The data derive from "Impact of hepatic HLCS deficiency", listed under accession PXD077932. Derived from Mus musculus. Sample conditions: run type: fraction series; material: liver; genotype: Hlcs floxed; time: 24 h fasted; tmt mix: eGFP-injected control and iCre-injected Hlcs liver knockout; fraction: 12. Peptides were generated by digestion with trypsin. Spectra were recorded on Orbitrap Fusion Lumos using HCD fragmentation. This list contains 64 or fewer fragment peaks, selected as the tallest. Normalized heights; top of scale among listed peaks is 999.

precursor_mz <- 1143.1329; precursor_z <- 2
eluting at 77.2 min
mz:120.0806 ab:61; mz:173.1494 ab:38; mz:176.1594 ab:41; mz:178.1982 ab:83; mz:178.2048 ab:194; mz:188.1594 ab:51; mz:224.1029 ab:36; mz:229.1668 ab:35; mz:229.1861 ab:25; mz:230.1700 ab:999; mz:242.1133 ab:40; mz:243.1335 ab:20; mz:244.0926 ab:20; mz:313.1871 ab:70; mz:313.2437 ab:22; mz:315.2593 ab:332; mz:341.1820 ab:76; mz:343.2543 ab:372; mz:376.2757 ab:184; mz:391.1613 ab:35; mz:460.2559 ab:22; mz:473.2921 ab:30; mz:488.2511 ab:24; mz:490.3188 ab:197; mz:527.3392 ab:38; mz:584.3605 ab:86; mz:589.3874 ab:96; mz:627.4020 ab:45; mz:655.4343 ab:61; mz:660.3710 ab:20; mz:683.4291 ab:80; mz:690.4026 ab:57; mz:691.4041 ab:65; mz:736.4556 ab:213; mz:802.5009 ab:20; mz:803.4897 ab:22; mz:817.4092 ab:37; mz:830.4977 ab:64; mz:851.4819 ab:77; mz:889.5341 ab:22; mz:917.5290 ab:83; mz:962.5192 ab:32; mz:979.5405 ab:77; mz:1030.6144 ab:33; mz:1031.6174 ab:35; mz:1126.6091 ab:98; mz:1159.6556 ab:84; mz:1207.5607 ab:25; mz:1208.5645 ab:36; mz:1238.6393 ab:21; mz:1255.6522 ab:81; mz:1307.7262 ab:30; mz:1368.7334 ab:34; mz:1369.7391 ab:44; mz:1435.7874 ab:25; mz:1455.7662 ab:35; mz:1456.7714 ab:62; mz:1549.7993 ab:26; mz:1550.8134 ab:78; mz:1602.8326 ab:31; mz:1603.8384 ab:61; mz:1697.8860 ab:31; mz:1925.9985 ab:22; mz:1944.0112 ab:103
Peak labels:
Imm-F	120.0806
int. PSG-H2O	224.1029
cleaved tag	230.1700
int. PSG	242.1133
int. LE	243.1335
int. QD	244.0926
a1	315.2593
int. PSGV	341.1820
b1	343.2543
y1	376.2757
int. FQD	391.1613
y2-NH3	473.2921
int. PSGVF	488.2511
y2	490.3188
b3	527.3392
b4	584.3605
y3	589.3874
a5	655.4343
b5	683.4291
y4	736.4556
a6	802.5009
b6	830.4977
y5	851.4819
a7	889.5341
b7	917.5290
y6-NH3	962.5192
y6	979.5405
b8	1030.6144
b8 13C	1031.6174
y7	1126.6091
b9	1159.6556
y8	1255.6522
y9	1368.7334
y9 13C	1369.7391
y10	1455.7662
y10 13C	1456.7714
b12	1549.7993
y11	1602.8326
y15-NH3	1925.9985
Putative peptide: [TMT6plex]-LPSGVFSLEFQDFVNK[TMT6plex], probability 99%
Elemental formula: C102[13C]8H167N21[15N]2O29; Calculated mass: 2284.2509 Da; Precursor error: +0.1 ppm; Backbone bonds with an ion: 14 of 15; Protein match: Dual specificity mitogen-activated protein kinase kinase 1 (Map2k1, P31938); Measured neutral mass: 2284.251 Da; Stretches of unproven order: P2-S3